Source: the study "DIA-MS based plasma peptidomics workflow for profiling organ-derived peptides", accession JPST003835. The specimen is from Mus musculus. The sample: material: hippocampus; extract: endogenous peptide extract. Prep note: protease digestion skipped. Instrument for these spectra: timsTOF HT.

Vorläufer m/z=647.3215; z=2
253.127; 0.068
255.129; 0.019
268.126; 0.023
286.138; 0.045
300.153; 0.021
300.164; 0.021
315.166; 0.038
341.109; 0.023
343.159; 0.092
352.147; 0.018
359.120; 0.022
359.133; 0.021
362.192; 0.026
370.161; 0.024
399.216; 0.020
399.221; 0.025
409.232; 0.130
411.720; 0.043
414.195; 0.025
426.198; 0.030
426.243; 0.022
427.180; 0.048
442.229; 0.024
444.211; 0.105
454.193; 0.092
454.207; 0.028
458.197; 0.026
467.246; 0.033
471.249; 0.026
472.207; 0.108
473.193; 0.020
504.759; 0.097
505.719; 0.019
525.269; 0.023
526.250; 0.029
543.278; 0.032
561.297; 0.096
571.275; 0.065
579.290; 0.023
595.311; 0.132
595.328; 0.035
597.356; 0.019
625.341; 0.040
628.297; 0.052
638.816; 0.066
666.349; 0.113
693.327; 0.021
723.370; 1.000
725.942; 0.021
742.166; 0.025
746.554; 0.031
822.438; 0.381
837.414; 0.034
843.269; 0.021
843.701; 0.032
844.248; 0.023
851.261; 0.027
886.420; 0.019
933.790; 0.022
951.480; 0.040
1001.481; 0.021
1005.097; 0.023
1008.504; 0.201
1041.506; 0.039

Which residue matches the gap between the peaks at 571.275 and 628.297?
A difference of 57.022 is observed; it matches glycine (G), residue mass 57.021.

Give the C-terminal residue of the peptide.
Histidine, written H.

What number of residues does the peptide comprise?
Residue count: 12.

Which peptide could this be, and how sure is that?
GDLGEVGAWRPH (prob. 99%)

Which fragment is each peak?
ion	m/z
y2+	253.127
b3-H2O+	268.126
b3+	286.138
a4+	315.166
b4+	343.159
y6++	362.192
int. LGEV	399.221
y3+	409.232
y7++	411.720
a5+	444.211
b5-H2O+	454.193
y8-H2O++	467.246
int. GAWR	471.249
b5+	472.207
y9++	504.759
a6+	543.278
y10++	561.297
b6+	571.275
y4+	595.311
b7+	628.297
precursor-NH3++	638.816
y5+	666.349
y6+	723.370
y7+	822.438
y8+	951.480
y9+	1008.504
b10+	1041.506

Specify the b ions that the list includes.
b3, b4, b5, b6, b7 and b10.

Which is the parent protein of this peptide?
Pro-thyrotropin-releasing hormone (Trh, Q62361), residues 95 to 106.

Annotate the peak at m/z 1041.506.
The signal at m/z 1041.506 is annotated b10+: the first 10 residues (GDLGEVGAWR), charge 1+.